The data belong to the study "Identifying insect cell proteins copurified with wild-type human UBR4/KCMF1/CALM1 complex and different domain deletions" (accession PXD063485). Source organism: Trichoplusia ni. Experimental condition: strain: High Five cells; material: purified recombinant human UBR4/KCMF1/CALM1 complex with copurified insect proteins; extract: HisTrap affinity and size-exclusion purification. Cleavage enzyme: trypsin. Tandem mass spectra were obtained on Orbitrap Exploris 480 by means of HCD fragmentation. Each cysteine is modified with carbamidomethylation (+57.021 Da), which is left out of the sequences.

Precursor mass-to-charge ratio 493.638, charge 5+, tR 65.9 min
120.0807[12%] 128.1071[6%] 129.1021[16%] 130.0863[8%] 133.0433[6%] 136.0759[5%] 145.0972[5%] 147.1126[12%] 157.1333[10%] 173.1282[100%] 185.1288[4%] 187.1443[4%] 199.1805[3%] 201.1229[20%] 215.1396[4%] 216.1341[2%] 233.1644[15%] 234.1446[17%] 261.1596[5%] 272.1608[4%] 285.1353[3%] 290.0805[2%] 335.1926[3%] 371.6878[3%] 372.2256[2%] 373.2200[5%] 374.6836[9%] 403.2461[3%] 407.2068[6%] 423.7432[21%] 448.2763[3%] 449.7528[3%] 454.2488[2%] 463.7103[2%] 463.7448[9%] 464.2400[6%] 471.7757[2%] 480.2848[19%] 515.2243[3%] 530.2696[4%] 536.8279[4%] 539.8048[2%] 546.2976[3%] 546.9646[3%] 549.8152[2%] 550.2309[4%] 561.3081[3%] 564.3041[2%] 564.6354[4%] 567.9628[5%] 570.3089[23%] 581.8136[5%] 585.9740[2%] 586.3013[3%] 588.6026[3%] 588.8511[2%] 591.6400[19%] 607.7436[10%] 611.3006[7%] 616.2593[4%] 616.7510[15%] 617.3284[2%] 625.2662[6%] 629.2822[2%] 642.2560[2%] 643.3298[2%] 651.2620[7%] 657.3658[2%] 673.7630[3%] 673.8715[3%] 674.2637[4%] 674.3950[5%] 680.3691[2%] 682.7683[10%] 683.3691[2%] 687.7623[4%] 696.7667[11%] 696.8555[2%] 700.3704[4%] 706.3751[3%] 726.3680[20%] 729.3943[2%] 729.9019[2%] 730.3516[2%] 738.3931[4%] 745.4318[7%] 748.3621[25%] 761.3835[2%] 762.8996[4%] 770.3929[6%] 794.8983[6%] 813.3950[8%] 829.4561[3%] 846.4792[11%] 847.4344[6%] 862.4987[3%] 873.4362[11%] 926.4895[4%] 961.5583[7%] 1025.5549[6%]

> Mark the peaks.
147.1126 y1 +K | 561.3081 y5 | 674.3950 y6 +L | 745.4318 y7 +A | 373.2200 y7^2 | 846.4792 y8 +T | 423.7432 y8^2 | 480.2848 y9^2 +I | 536.8279 y10^2 +I | 290.0805 b2 +EC | 616.7510 b9^2 | 696.7667 b10^2 +C | 129.1021 y1-H2O | 130.0863 y1-NH3 | 657.3658 y6-NH3 | 829.4561 y8-NH3 | 471.7757 y9-NH3^2 | 550.2309 b8-H2O^2 | 607.7436 b9-H2O^2 | 687.7623 b10-H2O^2 | 120.0807 imm F | 133.0433 imm C(cam)

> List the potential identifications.
ECLHRFCNDCIITALRSGNK
Assignment confidence: confident